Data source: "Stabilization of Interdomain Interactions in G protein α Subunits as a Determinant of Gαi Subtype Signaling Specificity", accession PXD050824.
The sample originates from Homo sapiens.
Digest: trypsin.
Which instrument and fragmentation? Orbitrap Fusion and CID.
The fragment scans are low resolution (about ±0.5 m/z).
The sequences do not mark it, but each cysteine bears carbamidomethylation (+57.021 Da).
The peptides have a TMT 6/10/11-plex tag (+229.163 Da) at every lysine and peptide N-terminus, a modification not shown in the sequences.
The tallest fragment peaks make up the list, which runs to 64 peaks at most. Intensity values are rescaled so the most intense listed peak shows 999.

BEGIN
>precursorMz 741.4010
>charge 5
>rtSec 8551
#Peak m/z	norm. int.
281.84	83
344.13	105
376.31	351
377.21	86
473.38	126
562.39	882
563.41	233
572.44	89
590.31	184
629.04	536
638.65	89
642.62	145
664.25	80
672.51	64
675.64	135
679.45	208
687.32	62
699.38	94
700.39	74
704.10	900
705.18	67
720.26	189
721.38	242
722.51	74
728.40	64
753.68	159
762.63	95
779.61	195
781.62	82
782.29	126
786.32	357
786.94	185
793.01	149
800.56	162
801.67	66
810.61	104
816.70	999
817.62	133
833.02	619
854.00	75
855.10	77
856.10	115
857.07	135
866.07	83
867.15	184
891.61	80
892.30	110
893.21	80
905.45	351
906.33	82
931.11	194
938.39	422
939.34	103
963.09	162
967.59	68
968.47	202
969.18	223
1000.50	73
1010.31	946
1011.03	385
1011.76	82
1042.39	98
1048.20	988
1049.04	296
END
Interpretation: NMDPLNDNIATLLHQSSDKFVSELWK (0.99)
PTMs: only the fixed ones; Monoisotopic mass: 3701.9696 Da; Share of listed intensity explained: 42%; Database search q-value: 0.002; Protein: Myosin-9 (MYH9, P35579); Measured neutral mass: 3701.969 Da; Residues the ladder does not order: M2-D3, N6-I9, T11-F20, S22-E23
Matched peaks: 281.84 y2++ | 344.13 b1+ | 376.31 y1+ | 377.21 y1+ isotope | 562.39 y2+ | 563.41 y2+ isotope | 572.44 b3-H2O+ or b8++ | 590.31 b3+ | 629.04 b9++ | 675.64 y3+ | 687.32 b4+ | 793.01 y16+++ | 800.56 b5+ | 801.67 b5+ isotope | 816.70 y17+++ | 891.61 y5+ | 905.45 b20+++ | 938.39 b21+++ | 1010.31 b23+++